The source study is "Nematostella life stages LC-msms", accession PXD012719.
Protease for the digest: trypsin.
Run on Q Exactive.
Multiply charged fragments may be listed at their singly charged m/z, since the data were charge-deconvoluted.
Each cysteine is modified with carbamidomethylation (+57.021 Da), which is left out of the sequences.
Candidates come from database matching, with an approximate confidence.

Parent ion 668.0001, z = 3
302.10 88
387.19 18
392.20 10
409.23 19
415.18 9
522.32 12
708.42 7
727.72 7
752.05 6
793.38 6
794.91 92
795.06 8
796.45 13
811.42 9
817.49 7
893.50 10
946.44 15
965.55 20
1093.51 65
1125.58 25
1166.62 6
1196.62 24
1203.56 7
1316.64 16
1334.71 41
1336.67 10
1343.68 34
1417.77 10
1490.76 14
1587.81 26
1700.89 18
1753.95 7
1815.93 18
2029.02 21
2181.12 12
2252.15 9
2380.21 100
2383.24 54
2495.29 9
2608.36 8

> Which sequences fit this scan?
{"GEDLPFFACGISSVIHPR": 0.99}

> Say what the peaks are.
| m/z | ion |
|---|---|
| 302.10 | b3+ |
| 387.19 | a4+ |
| 392.20 | internal-PFF |
| 409.23 | y3+ |
| 415.18 | b4+ |
| 522.32 | y4+ |
| 708.42 | y6+ |
| 965.55 | y9+ |
| 1125.58 | y10+ |
| 1196.62 | y11+ |
| 1343.68 | y12+ |
| 1490.76 | y13+ |
| 1587.81 | y14+ |
| 1700.89 | y15+ |
| 1815.93 | y16+ |

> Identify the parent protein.
coproporphyrinogen oxidase (NEMVEDRAFT_v1g229388, A7S4S5), residues 100 to 117.

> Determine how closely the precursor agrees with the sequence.
Calculation gives m/z 667.9999, hence an error of +0.3 ppm.